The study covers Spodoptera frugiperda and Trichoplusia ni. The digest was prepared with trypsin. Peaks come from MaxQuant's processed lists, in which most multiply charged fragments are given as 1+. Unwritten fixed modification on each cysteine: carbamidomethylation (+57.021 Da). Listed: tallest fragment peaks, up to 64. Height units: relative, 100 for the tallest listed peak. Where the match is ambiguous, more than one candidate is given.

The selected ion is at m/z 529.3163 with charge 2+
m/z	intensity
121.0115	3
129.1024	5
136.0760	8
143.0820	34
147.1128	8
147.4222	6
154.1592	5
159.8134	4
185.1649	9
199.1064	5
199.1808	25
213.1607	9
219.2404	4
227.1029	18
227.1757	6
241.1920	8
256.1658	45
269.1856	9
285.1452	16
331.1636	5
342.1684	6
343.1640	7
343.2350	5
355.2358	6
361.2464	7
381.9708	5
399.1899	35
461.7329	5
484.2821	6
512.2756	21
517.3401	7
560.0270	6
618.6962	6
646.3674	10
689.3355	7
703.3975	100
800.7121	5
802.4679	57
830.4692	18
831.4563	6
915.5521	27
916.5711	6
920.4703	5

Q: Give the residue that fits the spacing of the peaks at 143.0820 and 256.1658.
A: Difference 113.0838, in line with leucine or isoleucine (L/I) (residue mass 113.0841).

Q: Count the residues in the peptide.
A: A total of 10 residues.

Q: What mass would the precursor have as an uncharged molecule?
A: From (m/z − 1.00728) × 2 we get 1056.618 Da.

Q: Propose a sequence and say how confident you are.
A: (+43.01)-VLVGEGVLTK (85%)

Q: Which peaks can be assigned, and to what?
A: 147.1128 y1+ +K, 361.2464 y3+ +LT, 517.3401 y5+ +GV, 646.3674 y6+ +E, 703.3975 y7+ +G, 802.4679 y8+ +V, 915.5521 y9+ +L, 143.0820 b1+ +(+43.01)-V, 256.1658 b2+ +L, 355.2358 b3+ +V, 129.1024 y1-H2O+, 343.2350 y3-H2O+, 185.1649 internal LV-CO, 213.1607 internal LV, 343.1640 internal VGEG

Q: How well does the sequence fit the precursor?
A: m/z (calc) = 529.3162; error = +0.1 ppm.